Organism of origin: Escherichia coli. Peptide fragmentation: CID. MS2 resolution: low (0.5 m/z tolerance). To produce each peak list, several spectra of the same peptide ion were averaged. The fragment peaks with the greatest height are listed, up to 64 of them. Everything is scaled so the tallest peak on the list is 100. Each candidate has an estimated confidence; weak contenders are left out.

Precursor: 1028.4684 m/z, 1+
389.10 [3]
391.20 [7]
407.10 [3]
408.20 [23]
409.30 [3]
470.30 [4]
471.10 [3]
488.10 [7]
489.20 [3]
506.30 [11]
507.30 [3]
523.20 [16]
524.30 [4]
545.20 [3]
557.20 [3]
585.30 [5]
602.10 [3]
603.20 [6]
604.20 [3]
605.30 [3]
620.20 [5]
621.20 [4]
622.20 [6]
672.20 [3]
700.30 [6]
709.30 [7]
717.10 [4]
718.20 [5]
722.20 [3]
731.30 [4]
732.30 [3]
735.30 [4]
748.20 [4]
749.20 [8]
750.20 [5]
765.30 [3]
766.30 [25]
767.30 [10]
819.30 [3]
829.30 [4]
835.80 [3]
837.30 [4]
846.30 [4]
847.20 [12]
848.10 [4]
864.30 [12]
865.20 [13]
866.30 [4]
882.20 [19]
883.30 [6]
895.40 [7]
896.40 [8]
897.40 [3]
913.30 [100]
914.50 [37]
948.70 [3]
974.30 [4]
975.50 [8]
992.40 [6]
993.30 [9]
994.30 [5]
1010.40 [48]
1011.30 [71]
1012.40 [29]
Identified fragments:
- 408.20: y3
- 523.20: y4
- 766.30: y7
- 913.30: y8
- 506.30: b5
- 882.20: b8
- 864.30: b8-H2O
- 1010.40: precursor-H2O
- 1011.30: precursor-NH3
- 409.30: y3 isotope
- 507.30: b5 isotope
- 524.30: y4 isotope
- 767.30: y7 isotope
- 883.30: b8 isotope
First choice: DFGSVDNFK (0.99)
Matched intensity: 54%; Organism: Escherichia coli; Residues the ladder does not order: G3-V5, N7-F8